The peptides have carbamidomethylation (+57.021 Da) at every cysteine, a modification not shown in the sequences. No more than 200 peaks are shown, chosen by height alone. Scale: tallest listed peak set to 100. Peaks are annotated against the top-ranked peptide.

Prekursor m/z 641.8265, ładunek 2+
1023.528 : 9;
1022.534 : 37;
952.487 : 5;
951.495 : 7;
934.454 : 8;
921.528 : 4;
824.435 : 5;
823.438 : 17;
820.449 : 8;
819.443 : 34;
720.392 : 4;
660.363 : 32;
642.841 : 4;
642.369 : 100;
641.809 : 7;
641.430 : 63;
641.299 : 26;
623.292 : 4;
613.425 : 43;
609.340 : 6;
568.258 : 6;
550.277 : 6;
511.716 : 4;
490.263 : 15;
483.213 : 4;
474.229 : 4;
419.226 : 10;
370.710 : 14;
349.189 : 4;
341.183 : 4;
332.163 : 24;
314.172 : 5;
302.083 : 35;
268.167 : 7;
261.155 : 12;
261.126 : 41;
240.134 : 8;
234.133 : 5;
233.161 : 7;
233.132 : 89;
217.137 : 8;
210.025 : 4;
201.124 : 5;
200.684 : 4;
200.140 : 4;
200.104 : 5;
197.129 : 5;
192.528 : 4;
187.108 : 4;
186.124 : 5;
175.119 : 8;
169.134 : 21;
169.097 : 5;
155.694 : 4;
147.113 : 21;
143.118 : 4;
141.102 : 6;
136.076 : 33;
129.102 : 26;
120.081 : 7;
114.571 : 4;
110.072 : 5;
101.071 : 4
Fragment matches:
ion	m/z
y_1 +K	147.113
y_2 +N	261.155
y_4 +SA	419.226
y_5 +A	490.263
y_7 +GI	660.363
y_8 +Y	823.438
y_9 +Q	951.495
y_10 +A	1022.534
b_2 +M[+15.9949]I	261.126
b_3 +A	332.163
b_5 +QY	623.292
y_1-H2O	129.102
y_9-NH3	934.454
b_2-CH4SO	197.129
b_3-CH4SO	268.167
a_2	233.132
internal AQ	200.104
Imm-Q	101.071
Imm-Y	136.076
a_2+i	234.133
y_8+i	824.435
y_10+i	1023.528
Peptide call: M[+15.9949]IAQYGIASANK
Estimated confidence: very strong
Modified residues: oxidation on M1
Molecular formula: C55H91N15O18S
Calculated mass: 1281.6387 Da
Error: -0.2 ppm
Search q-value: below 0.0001
Protein match: NH(3)-dependent NAD(+) synthetase (nadE, A0A3Q8CX52)
Position in protein: 144-155
Taxon: Liquorilactobacillus hordei

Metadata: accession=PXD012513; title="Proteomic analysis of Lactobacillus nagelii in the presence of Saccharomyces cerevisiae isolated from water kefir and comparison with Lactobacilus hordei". Sample conditions: organism: Liquorilactobacillus hordei; strain: TMW 1.1822; material: whole culture cells; treatment: none (single culture); time: 10 hour; medium: water kefir medium. Peptides were produced with trypsin as the protease. Acquisition: HCD on Q Exactive HF.